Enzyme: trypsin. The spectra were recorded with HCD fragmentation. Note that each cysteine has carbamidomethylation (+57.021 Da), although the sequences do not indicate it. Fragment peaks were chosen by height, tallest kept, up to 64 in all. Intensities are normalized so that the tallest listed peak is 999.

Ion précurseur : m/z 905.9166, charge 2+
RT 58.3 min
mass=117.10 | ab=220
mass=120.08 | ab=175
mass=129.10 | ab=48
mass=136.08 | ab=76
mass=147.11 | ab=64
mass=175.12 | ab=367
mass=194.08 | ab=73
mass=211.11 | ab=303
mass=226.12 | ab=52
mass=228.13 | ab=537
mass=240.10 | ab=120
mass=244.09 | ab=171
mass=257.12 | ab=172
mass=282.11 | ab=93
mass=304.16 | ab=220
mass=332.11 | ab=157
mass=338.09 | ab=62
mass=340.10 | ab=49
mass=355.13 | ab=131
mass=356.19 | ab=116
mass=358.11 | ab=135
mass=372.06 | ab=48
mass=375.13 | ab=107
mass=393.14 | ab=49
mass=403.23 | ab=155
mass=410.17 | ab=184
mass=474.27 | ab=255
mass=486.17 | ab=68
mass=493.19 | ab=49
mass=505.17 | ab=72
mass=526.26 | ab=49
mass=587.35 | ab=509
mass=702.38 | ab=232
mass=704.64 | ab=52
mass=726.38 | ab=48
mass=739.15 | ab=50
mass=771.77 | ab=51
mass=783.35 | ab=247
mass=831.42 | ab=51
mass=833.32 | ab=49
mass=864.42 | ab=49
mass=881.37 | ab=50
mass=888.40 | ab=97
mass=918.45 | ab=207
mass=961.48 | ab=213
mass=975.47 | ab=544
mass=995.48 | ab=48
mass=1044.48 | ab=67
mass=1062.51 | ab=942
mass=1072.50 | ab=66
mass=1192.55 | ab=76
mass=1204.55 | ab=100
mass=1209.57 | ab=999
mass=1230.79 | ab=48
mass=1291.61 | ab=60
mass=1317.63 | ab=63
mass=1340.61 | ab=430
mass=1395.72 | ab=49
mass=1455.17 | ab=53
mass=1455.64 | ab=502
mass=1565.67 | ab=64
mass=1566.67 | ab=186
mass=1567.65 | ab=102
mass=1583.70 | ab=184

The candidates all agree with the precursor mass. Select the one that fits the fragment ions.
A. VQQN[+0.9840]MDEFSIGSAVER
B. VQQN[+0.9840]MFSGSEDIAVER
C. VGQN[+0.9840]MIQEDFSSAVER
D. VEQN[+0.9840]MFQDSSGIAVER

B, i.e. VQQN[+0.9840]MFSGSEDIAVER.

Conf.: firm
Marked peaks:
| m/z | ion |
|---|---|
| 120.08 | immonium F |
| 175.12 | y1 |
| 211.11 | b2-NH3 |
| 228.13 | b2 |
| 244.09 | internal QN[+0.9840] |
| 257.12 | internal QQ |
| 304.16 | y2 |
| 332.11 | internal SED |
| 356.19 | b3 |
| 375.13 | internal QN[+0.9840]M |
| 403.23 | y3 |
| 474.27 | y4 |
| 587.35 | y5 |
| 702.38 | y6 |
| 783.35 | y14-H2O^2 |
| 831.42 | y7 |
| 918.45 | y8 |
| 975.47 | y9 |
| 1062.51 | y10 |
| 1192.55 | y11-NH3 |
| 1209.57 | y11 |
| 1340.61 | y12 |
| 1455.64 | y13 |
| 1566.67 | y14-NH3 |
| 1583.70 | y14 |